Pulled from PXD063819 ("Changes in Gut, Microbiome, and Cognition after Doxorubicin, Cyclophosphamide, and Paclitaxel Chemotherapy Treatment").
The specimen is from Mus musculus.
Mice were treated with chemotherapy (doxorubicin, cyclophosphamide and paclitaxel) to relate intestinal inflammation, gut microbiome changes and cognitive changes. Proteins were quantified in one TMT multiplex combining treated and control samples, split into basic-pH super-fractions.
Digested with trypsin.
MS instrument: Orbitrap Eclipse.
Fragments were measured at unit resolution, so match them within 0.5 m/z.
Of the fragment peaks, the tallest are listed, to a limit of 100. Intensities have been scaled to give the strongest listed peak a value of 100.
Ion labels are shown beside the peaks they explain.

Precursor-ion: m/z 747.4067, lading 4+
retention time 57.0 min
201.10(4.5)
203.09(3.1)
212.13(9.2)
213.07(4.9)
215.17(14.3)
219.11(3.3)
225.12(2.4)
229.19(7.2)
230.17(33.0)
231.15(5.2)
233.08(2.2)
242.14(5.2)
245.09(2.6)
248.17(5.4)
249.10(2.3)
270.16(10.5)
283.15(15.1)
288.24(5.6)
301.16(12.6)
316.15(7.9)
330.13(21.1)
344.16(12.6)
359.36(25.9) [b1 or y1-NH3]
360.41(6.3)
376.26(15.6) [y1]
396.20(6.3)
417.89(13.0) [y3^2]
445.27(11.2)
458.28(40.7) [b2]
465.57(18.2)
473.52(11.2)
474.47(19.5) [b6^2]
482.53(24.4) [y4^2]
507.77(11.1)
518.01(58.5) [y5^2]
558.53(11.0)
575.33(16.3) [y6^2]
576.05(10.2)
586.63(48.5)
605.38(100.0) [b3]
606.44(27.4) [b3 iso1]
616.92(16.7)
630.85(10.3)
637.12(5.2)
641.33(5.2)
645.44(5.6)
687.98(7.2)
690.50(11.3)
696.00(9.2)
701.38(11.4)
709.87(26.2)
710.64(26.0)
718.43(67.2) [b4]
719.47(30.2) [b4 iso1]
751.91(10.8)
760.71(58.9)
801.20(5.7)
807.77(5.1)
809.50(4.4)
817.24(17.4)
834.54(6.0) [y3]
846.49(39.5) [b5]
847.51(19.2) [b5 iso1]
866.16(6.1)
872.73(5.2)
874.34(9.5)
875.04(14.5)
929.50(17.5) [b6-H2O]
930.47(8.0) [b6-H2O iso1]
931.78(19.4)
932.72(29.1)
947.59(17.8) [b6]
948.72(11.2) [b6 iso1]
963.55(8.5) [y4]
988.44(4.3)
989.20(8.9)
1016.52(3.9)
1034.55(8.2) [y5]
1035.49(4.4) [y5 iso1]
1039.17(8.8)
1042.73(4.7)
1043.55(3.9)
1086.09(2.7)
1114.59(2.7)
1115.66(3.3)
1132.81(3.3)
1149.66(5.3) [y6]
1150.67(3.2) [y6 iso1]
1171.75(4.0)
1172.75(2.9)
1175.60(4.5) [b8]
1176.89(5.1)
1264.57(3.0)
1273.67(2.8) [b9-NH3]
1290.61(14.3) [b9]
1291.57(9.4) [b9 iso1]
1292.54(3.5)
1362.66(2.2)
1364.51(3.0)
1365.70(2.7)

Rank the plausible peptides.
[+229.1629]-EVFIQTLDDLTWM[+15.9949]DAETK[+229.1629]K[+229.1629]
Certainty: 99%